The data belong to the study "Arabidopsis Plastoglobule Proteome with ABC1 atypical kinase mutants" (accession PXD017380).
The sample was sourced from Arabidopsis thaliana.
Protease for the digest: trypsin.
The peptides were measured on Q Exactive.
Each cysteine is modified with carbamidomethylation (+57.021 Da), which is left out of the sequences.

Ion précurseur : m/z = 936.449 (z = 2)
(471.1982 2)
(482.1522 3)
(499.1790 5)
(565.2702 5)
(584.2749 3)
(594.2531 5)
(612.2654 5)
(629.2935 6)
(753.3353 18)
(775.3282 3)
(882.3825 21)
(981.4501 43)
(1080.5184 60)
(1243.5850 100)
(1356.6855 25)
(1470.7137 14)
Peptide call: SAENNLYVVEGMQFDR
Confidence in the match: 90%
Elemental formula: C80H122N22O28S
Explained intensity: 88%
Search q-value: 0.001
Marked peaks:
b5-NH3 499.18
y4 565.27
b6-NH3 612.27
b6 629.29
y6 753.34
b7-NH3 775.33
y7 882.38
y8 981.45
y9 1080.52
y10 1243.59
y12 1470.71